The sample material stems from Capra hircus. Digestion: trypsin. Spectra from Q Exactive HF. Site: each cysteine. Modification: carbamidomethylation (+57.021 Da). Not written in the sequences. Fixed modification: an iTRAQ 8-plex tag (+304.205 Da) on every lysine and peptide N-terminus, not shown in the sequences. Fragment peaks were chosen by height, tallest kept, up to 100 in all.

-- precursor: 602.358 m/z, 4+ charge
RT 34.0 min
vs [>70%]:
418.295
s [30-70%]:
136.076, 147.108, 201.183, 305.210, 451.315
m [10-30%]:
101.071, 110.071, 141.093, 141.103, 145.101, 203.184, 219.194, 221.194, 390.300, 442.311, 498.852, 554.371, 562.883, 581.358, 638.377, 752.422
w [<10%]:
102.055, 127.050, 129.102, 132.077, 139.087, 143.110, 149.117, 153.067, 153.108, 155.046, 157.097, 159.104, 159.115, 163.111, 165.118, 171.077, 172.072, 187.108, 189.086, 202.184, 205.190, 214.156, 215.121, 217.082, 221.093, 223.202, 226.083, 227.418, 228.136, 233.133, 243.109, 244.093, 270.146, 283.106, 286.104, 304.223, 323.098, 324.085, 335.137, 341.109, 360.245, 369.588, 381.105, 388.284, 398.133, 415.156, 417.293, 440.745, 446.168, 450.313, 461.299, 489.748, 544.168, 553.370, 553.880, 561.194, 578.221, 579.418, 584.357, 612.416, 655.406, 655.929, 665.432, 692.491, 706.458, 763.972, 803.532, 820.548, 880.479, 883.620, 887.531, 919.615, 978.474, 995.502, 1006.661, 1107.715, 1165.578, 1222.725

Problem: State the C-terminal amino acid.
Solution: Lysine, i.e. K.

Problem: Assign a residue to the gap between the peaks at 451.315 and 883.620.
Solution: It works out to 432.305, which fits lysine (K) with an iTRAQ 8-plex tag (residue mass 432.300).

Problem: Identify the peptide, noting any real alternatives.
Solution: IYGNQDTSVQLKK
Match probability: 99%

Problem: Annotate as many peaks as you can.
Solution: 101.07: Imm-Q; 136.08: Imm-Y; 171.08: int. TS-H2O; 172.07: int. GN; 187.11: int. SV; 189.09: int. TS; 217.08: int. DT; 221.09: int. YG; 243.11: int. NQ; 244.09: int. QD; 305.21: whole tag; 390.30: a1; 415.16: int. GNQD; 418.30: b1; 442.31: y2(2+); 451.32: y1; 498.85: y3(2+); 553.37: a2; 554.37: y4-NH3(2+); 562.88: y4(2+); 581.36: b2; 612.42: y5(2+); 638.38: b3; 655.93: y6(2+); 706.46: y7(2+); 752.42: b4; 763.97: y8(2+); 880.48: b5; 883.62: y2; 978.47: b6-NH3; 995.50: b6; 1107.72: y4-NH3; 1165.58: b8-H2O